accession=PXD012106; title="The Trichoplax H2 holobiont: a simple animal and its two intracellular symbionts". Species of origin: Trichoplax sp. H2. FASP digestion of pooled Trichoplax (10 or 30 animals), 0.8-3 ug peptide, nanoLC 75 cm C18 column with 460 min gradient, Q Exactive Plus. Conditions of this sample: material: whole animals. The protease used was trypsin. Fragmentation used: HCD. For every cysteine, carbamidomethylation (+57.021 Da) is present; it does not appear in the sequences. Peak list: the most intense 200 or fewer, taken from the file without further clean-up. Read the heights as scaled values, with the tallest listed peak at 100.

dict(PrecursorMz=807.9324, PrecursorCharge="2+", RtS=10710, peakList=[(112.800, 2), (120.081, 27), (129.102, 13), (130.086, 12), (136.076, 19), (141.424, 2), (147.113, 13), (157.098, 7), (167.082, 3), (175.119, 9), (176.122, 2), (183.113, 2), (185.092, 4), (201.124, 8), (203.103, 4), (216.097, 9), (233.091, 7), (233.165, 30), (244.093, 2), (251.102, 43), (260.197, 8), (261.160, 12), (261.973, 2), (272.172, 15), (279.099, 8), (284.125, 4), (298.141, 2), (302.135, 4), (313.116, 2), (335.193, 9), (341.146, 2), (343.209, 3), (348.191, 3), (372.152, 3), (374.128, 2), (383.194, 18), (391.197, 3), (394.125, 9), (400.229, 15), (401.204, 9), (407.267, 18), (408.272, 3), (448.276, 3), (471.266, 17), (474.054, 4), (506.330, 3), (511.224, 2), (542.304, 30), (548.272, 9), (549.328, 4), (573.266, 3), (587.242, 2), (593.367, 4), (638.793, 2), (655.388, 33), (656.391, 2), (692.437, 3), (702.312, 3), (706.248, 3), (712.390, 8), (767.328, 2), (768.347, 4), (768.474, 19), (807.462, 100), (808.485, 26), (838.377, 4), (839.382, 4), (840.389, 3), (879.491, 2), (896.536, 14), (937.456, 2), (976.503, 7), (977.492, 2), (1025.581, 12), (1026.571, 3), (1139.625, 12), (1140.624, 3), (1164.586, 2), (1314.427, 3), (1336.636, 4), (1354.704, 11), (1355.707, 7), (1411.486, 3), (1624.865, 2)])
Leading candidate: FLSQNEQIIAAGAPR (very strong, 99%)
Modifications: none; Formula: C71H115N21O22; Theoretical neutral mass: 1613.8526 Da; Error: -1.4 ppm; Matched intensity: 40%; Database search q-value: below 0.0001; Protein: Uncharacterized protein (TRIADDRAFT_54964, B3RTH1); Precursor neutral mass: 1613.850 Da
Explained peaks:
- F immonium, 120.081
- y1, 175.119
- y1+i, 176.122
- internal-LS-18, 183.113
- internal-LS, 201.124
- internal-SQ, 216.097
- a2, 233.165
- internal-NE, 244.093
- b2, 261.160
- y2, 272.172
- y3, 343.209
- b3, 348.191
- internal-QNE, 372.152
- y4, 400.229
- y5, 471.266
- y6, 542.304
- b5-17, 573.266
- y7, 655.388
- y7+i, 656.391
- b6-17, 702.312
- y8, 768.474
- y9, 896.536
- y10, 1025.581
- y11, 1139.625
- y11+i, 1140.624
- y13, 1354.704
- y13+i, 1355.707